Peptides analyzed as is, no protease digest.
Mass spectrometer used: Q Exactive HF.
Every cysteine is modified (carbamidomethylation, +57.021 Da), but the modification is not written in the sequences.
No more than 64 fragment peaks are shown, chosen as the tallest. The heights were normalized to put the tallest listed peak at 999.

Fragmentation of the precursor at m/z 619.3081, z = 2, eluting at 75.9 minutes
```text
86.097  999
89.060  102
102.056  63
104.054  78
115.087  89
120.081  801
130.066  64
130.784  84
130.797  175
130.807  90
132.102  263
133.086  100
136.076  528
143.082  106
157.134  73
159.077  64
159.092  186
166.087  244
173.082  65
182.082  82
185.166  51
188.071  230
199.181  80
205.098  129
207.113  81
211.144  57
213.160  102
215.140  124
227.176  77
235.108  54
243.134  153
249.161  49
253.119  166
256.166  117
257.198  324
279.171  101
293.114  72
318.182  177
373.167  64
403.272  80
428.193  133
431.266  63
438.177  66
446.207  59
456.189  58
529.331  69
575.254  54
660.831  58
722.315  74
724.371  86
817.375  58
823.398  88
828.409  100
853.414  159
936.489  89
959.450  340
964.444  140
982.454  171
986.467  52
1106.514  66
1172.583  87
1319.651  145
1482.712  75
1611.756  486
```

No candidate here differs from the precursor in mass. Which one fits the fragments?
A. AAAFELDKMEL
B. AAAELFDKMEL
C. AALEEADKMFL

Option C. Ion matches (b and y): 3 for A, 3 for B and 10 for C.

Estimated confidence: 99%
Peaks accounted for: 86.097 = imm. L/I, 102.056 = imm. E, 104.054 = imm. M, 115.087 = a2, 120.081 = imm. F, 132.102 = y1, 143.082 = b2, 256.166 = b3, 279.171 = y2, 446.207 = internal ADKM, 724.371 = y6, 828.409 = b8, 853.414 = y7, 959.450 = b9, 964.444 = y8-H2O, 982.454 = y8, 1106.514 = b10